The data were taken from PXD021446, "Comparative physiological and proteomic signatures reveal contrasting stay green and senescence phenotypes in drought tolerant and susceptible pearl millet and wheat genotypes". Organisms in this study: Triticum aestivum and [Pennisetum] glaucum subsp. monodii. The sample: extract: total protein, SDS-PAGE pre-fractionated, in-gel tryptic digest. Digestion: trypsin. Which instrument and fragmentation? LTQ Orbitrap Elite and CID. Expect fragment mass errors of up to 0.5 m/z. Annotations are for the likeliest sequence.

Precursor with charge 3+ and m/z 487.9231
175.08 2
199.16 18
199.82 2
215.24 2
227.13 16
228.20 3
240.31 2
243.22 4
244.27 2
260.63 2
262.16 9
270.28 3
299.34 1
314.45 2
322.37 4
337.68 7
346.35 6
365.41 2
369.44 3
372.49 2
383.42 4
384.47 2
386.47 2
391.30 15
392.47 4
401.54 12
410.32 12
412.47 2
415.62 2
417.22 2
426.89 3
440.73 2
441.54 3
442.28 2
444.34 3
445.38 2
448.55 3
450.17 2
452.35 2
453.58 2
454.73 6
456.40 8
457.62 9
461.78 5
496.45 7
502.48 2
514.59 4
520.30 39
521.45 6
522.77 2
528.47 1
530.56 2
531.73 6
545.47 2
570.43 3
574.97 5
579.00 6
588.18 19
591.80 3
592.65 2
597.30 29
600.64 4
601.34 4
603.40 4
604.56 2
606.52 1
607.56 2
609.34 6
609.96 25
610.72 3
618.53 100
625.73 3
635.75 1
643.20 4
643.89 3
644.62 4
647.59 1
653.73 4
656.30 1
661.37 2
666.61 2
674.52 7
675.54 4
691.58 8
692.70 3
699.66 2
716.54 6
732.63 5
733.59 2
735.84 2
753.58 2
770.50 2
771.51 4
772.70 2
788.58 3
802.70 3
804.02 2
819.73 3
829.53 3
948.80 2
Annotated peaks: y1 = 175.08 | a2 = 199.16 | b2 = 227.13 | y2 = 262.16 | y3 = 391.30 | y3 13C = 392.47 | y6-H2O^2 or b4 = 401.54 | y6^2 = 410.32 | y4 = 520.30 | y4 13C = 521.45 | y9^2 = 574.97 | y10^2 = 618.53 | y5 = 691.58 | y5 13C = 692.70 | b7 = 771.51 | b7 13C = 772.70
Proposed sequence: IISSIEQK(+43.01)EESR (0.90)
Modified residues: carbamylation on K8; Elemental formula: C60H104N18O24; Calculated mass: 1460.7471 Da; Mass error: +0.3 ppm; Explained intensity: 44%; Bond coverage: 8 of 11; Order not fixed by the main ion series: S4-E6